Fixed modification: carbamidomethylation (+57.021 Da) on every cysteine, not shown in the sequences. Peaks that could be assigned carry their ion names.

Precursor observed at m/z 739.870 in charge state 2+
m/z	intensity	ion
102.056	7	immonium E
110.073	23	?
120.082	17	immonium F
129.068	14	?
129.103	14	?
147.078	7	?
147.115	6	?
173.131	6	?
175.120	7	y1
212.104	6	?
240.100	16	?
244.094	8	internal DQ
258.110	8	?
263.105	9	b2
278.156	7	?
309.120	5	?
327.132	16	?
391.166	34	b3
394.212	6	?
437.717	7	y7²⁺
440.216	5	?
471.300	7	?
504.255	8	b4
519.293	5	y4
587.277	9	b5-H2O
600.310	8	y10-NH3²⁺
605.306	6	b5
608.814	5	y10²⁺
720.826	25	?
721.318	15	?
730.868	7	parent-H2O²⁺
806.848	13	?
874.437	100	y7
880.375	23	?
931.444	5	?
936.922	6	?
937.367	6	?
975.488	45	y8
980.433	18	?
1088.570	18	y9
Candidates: {"FDQLTPEESKER": "secure"}
PTMs: none; Elemental formula: C63H99N17O24; Theoretical neutral mass: 1477.7049 Da; Share of listed intensity explained: 54%; Bond coverage: 6 of 11; Protein match: Calumenin (CALU, O43852); Protein positions: 61-72; Taxon: Homo sapiens; Measured neutral mass: 1477.725 Da; Termini: one end was not made by the enzyme; Order not shown by the fragments: F1-D2, P6-E8, S9-E11

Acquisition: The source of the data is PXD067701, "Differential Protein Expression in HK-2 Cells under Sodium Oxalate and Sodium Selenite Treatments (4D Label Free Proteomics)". Taxon: Homo sapiens. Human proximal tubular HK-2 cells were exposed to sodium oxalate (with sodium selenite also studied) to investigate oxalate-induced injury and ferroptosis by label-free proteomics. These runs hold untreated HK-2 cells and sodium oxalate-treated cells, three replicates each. Conditions of this sample: strain: HK-2; material: cells. The enzyme used for digestion was trypsin. The fragmentation method was HCD, and the measurements were made on Q Exactive.